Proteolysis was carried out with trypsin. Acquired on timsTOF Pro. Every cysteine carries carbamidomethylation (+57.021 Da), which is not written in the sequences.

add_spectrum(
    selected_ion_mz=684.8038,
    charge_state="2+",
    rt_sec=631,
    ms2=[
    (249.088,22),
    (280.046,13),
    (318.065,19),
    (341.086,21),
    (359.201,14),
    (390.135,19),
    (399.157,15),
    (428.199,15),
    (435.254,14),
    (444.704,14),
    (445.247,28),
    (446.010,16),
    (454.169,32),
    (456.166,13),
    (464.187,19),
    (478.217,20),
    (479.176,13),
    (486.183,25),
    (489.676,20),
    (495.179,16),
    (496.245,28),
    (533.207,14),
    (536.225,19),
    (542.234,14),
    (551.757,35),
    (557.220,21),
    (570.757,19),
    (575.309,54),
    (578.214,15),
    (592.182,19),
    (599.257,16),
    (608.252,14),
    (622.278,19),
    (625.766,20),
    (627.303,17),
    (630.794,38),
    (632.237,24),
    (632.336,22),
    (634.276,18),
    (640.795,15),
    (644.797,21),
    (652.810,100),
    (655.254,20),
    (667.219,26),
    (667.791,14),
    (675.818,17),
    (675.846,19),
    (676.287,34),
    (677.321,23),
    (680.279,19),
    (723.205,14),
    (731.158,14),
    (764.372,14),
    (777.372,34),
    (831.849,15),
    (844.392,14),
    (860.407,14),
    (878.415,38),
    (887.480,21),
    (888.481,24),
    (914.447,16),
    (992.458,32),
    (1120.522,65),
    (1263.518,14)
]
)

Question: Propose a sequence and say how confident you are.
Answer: TM[Oxidation]QNTSDVETAR
Confidence in the match: confident

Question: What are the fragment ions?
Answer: b2 at 249.088, y10-H2O++ at 551.757, y5 at 575.309, y11-NH3++ at 625.766, y11++ at 634.276, p-NH3++ at 676.287, y7 at 777.372, y8-H2O at 860.407, y8 at 878.415, y9 at 992.458, y10 at 1120.522

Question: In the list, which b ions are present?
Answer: b2.

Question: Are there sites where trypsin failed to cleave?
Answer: No missed sites.

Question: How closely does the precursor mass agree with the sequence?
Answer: Referenced to the computed m/z of 684.8066, the error is -4.1 ppm.

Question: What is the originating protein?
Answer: Catenin beta-1-like (LOC113060111, A0A6P6LM51, Carassius auratus), residues 200 to 211; it is shared, with other genes numbering 31.